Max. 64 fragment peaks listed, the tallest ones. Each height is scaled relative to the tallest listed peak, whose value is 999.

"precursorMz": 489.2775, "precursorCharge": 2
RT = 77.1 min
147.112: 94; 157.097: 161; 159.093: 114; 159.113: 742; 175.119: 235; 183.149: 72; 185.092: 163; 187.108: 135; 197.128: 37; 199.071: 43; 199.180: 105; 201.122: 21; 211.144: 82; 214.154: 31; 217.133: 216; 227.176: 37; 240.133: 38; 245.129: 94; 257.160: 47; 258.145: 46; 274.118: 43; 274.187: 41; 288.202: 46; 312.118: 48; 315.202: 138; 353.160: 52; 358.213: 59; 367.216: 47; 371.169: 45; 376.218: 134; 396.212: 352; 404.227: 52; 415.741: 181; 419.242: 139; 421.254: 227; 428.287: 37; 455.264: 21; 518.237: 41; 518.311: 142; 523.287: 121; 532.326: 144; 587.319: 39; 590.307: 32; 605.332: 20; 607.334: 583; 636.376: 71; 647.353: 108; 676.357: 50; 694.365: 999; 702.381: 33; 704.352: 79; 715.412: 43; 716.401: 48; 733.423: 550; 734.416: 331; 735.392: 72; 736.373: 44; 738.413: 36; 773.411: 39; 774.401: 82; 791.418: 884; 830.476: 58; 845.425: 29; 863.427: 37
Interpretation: FPPLFTQK (very high, 99%)
Theoretical neutral mass: 976.5382 Da | Error: +2.3 ppm | Bonds covered: 6 of 7 | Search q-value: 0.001 | From protein: Eukaryotic translation initiation factor 2-alpha kinase 3 (Eif2ak3, Q9Z1Z1) | Protein positions: 1031-1038 | Species: Rattus norvegicus | Measured neutral mass: 976.540 Da
Peak assignments: 147.112 -> y1, 376.218 -> y3, 523.287 -> y4, 636.376 -> y5, 733.423 -> y6, 367.216 -> y6^2, 830.476 -> y7, 415.741 -> y7^2, 245.129 -> b2, 455.264 -> b4, 257.160 -> y2-18, 258.145 -> y2-17, 715.412 -> y6-18, 716.401 -> y6-17, 217.133 -> a2, 358.213 -> int(PLF), 587.319 -> int(PLFTQ)

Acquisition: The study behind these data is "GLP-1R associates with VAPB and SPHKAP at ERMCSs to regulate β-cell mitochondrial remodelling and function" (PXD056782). Sample: Rattus norvegicus. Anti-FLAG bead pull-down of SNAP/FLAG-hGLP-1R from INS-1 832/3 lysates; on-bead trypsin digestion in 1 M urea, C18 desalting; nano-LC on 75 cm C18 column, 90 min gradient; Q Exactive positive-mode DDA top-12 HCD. Sample details: material: beta cell line (insulinoma cells); extract: anti-FLAG co-immunoprecipitate, on-bead tryptic digest. The proteins were cleaved with trypsin. Fragmentation by HCD; spectra measured on Q Exactive.